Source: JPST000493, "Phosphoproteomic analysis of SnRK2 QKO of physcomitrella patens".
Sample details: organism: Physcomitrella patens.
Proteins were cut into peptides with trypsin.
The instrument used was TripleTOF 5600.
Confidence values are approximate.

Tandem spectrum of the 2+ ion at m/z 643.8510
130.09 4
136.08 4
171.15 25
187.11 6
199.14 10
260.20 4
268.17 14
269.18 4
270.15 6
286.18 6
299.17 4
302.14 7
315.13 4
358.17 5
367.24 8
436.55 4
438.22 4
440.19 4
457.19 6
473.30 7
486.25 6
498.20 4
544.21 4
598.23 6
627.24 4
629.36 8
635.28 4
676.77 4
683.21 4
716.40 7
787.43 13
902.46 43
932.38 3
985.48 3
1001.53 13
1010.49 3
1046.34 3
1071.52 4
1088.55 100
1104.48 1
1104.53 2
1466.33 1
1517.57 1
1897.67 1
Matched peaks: 260.20 [y2], 473.30 [y4], 716.40 [y6], 787.43 [y7], 902.46 [y8], 1001.53 [y9], 1088.55 [y10], 199.14 [b2], 286.18 [b3], 130.09 [y1-NH3], 1071.52 [y10-NH3], 268.17 [b3-H2O], 367.24 [b4-H2O], 1010.49 [b10-NH3], 171.15 [a2], 187.11 [int VS], 302.14 [int SVD], 315.13 [int ANE]
Proposed sequence: VVSVDANENVLK - firm, 99%
Molecular formula: C55H95N15O20
Theoretical neutral mass: 1285.6878 Da
Mass error: -0.3 ppm
Bond coverage: 7 of 11
Precursor neutral mass: 1285.687 Da
Order not shown by the fragments: N7-E8, N9-V10, L11-K12